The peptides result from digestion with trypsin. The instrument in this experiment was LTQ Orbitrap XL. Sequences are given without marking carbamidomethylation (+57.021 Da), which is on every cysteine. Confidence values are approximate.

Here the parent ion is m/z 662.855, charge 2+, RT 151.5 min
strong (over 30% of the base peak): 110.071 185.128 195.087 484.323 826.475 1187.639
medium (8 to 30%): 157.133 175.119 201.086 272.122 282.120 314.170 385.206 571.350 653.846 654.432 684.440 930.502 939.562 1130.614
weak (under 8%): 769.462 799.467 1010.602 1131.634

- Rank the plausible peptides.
  HGSLMDLPLSVR (confidence 0.99)

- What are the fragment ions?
  y1	175.119
y5	571.350
y6	684.440
y7	799.467
y8	930.502
y10	1130.614
y11	1187.639
b2	195.087
b3	282.120
prec-H2O^2	653.846
H immonium	110.071
Likely co-fragmented peptide: LAEALGDAVPLVR (2+, m/z 662.38): b2 185.128, b3 314.170, b4 385.206, y4 484.323, y6 654.432, y8 826.475, y9 939.562, y10 1010.602